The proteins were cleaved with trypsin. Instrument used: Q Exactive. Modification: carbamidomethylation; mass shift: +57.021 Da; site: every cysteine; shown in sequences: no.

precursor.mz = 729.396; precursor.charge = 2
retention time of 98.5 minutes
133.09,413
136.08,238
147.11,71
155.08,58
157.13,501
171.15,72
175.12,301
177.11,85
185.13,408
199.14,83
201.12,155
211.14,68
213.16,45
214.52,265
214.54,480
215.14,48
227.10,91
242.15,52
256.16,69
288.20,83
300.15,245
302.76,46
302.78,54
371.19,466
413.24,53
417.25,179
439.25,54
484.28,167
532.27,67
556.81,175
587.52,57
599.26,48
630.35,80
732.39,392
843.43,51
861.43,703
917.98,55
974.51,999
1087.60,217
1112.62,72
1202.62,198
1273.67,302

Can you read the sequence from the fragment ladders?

The precursor ion at m/z 729.396 carries charge 2+, so its neutral mass is 1456.777 Da.

y series, C-terminal end first, starting from the mass of water plus a proton (19.018):
y1 175.12: +156.10 = R
y2 288.20: +113.08 = L/I
y3 417.25: +129.05 = E
y4 532.27: +115.02 = D
y6 732.39: +200.12 = a gap that may be L/I + S, or T + V (this step gives no order)
y7 861.43: +129.04 = E
y8 974.51: +113.08 = L/I
y9 1087.60: +113.09 = L/I
y10 1202.62: +115.02 = D
y11 1273.67: +71.05 = A
The last y ion falls 184.11 short of MH+, which corresponds to a gap that may be A + L/I (this step gives no order)

b ions in order from the N-terminus, measured from a proton (1.007):
b2 185.13: +184.12 = a gap that may be A + L/I (this step gives no order)
b3 256.16: +71.03 = A
b4 371.19: +115.03 = D
b5 484.28: +113.09 = L/I

Partial sequence: [gap 184.12]ADLLE[gap 200.12]DELR. L is written for L/I.

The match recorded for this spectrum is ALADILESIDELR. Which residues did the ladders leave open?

- AL: calculated 184.121, observed 184.12
- SI: calculated 200.116, observed 200.12
Calculated mass 1456.777 Da; observed 1456.777 Da.

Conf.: high, 99%
Assignments:
157.13	a2
175.12	y1
185.13	b2
201.12	int SI
256.16	b3
288.20	y2
300.15	int LAD
371.19	b4
413.24	int LADI
417.25	y3
484.28	b5
532.27	y4
732.39	y6
843.43	y7-H2O
861.43	y7
974.51	y8
1087.60	y9
1202.62	y10
1273.67	y11